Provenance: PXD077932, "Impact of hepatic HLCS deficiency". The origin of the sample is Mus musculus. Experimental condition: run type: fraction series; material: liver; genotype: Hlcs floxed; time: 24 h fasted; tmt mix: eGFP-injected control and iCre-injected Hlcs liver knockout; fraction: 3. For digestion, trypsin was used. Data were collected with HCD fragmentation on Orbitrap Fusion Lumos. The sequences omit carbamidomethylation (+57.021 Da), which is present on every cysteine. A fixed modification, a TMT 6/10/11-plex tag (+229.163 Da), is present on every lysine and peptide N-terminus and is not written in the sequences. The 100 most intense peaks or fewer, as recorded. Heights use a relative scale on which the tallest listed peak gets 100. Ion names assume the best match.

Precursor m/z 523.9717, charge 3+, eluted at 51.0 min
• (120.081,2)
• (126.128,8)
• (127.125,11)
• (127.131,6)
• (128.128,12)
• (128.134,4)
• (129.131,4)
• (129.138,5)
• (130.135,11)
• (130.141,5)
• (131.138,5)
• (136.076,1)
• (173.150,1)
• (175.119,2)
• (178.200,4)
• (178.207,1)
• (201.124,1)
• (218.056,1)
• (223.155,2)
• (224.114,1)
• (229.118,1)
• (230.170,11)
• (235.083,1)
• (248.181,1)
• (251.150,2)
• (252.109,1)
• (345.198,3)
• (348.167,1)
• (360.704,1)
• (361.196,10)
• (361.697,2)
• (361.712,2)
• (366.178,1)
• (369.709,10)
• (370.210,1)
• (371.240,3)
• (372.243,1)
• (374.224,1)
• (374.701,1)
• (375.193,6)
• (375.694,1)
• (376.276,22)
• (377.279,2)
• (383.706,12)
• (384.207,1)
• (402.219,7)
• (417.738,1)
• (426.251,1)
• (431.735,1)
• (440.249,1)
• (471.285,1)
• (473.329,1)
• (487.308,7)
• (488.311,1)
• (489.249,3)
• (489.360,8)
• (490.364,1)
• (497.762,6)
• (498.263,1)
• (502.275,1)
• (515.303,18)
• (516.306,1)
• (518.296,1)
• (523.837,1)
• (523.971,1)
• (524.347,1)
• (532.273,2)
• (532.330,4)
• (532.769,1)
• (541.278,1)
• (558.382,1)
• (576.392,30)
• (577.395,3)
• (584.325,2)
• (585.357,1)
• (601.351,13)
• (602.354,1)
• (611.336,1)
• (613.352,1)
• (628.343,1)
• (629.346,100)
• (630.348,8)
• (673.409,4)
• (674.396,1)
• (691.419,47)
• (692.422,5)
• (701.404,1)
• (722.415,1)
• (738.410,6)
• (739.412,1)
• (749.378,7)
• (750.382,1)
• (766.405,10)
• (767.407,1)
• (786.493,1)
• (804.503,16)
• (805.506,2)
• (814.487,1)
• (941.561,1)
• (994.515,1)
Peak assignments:
* 376.276 = y1+ +K
* 489.360 = y2+ +L
* 576.392 = y3+ +S
* 691.419 = y4+ +D
* 804.503 = y5+ +L
* 941.561 = y6+ +H
* 471.285 = y6++
* 345.198 = b1+ +D
* 402.219 = b2+ +G
* 515.303 = b3+ +L
* 629.346 = b4+ +N
* 766.405 = b5+ +H
* 383.706 = b5++
* 440.249 = b6++ +L
* 994.515 = b7+ +D
* 497.762 = b7++
* 541.278 = b8++ +S
* 558.382 = y3-H2O+
* 673.409 = y4-H2O+
* 674.396 = y4-NH3+
* 786.493 = y5-H2O+
* 611.336 = b4-H2O+
* 749.378 = b5-NH3+
* 374.701 = b5-H2O++
* 375.193 = b5-NH3++
* 431.735 = b6-NH3++
* 489.249 = b7-NH3++
* 532.273 = b8-H2O++
* 374.224 = a2+
* 487.308 = a3+
* 601.351 = a4+
* 738.410 = a5+
* 518.296 = prec-NH3+++
* 523.971 = prec+++
* 201.124 = SL internal
* 223.155 = HL-CO internal
* 224.114 = NH-CO internal
* 229.118 = LD internal
* 251.150 = HL internal
* 252.109 = NH internal
* 366.178 = HLD internal
* 230.170 = whole tag
* 126.128 = reporter
* 127.125 = reporter
* 127.131 = reporter
* 128.128 = reporter
* 128.134 = reporter
* 129.131 = reporter
* 129.138 = reporter
* 130.135 = reporter
* 130.141 = reporter
* 131.138 = reporter
* 375.694 = b5-NH3++ iso1
* 377.279 = y1+ iso1
* 384.207 = b5++ iso1
* 488.311 = a3+ iso1
* 490.364 = y2+ iso1
* 498.263 = b7++ iso1
* 516.306 = b3+ iso1
* 577.395 = y3+ iso1
* 602.354 = a4+ iso1
* 630.348 = b4+ iso1
* 692.422 = y4+ iso1
* 739.412 = a5+ iso1
* 750.382 = b5-NH3+ iso1
* 767.407 = b5+ iso1
* 805.506 = y5+ iso1
Sequences that fit:
#1 DGLNHLDSLK	very strong, 99%
Mods: only the fixed ones; Share of listed intensity explained: 87%; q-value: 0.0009; Precursor neutral mass: 1568.893 Da; Residues the ladder does not order: none